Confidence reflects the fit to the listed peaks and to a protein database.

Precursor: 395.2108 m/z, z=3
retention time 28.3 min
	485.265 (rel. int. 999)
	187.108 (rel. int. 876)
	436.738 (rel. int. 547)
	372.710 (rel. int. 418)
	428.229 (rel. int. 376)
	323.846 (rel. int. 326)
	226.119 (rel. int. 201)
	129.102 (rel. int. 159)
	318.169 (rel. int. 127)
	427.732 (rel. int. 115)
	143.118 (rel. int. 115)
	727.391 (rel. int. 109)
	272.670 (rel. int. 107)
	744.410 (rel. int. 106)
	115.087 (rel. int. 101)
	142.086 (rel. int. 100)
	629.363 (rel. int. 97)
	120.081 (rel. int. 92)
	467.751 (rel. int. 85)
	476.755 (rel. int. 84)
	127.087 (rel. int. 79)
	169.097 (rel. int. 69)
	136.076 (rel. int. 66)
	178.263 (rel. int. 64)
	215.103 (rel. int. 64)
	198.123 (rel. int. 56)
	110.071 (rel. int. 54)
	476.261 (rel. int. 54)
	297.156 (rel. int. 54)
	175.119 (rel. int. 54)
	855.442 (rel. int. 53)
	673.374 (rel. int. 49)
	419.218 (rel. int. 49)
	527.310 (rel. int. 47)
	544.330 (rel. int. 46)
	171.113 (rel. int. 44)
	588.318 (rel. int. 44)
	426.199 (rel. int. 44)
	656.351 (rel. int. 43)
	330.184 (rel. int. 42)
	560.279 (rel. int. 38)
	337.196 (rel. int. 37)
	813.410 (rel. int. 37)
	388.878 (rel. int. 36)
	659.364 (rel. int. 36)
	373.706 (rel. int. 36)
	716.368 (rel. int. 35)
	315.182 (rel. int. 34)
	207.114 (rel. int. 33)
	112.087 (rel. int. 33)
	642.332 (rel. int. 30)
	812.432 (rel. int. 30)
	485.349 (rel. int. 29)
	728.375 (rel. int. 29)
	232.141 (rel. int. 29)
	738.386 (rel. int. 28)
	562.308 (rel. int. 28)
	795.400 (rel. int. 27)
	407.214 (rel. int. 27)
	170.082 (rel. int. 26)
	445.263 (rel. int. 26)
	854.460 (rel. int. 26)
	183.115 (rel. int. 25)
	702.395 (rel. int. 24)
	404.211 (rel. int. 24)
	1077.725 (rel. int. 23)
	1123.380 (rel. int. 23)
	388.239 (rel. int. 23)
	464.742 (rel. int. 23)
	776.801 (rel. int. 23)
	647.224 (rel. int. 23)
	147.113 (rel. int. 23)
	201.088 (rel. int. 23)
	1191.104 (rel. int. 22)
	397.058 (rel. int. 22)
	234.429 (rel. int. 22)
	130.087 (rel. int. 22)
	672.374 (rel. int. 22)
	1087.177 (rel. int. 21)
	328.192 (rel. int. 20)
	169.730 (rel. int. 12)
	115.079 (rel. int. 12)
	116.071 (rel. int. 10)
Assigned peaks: y(1)+ 175.12, y(2)+ 232.14, y(3)+ 388.24, y(4)+ 445.26, y(5)+ 544.33, y(5)++ 272.67, y(6)+ 673.37, y(7)+ 744.41, y(7)++ 372.71, y(8)++ 436.74, y(9)++ 485.27, y(9)+++ 323.85, b(2)+ 215.10, y(5)-NH3+ 527.31, y(6)-NH3+ 656.35, y(7)-NH3+ 727.39, y(8)-H2O+ 854.46, y(8)-NH3+ 855.44, y(8)-H2O++ 427.73, y(9)-H2O++ 476.26, a(2)+ 187.11, int(PQ-CO) 198.12, int(AE) 201.09, int(PQ) 226.12, int(PQA) 297.16, int(PQAE) 426.20, immonium R-NH3 112.09
Top hit: DVPQAEVGRGR (confidence 99%)
Modified residues: none; Chemical formula: C48H82N18O17; Calculated monoisotopic mass: 1182.6105 Da; Mass error: +0.0 ppm; Share of listed intensity explained: 62%; Bonds covered: 9 of 10; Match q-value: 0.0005; Protein match: EP300-interacting inhibitor of differentiation 2 (EID2, Q8N6I1); Species: Homo sapiens; Measured neutral mass: 1182.611 Da; Residues whose order the peaks leave open: D1-V2

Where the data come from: Origin (species): Homo sapiens. Cell lysis, HLA class I capture with W6/32 or HLA-DR capture with L243 on Protein A Sepharose, acetic acid elution, MWCO filtration, C18 StageTip desalting; nanoLC-MS/MS on in-house C18 columns, Orbitrap Elite (patients) or Fusion Lumos (cell lines). Sample conditions: clinical group: acute myeloid leukemia; extract: HLA-bound peptides (immunoprecipitation). The peptides were analyzed without enzymatic digestion. Acquired with HCD fragmentation.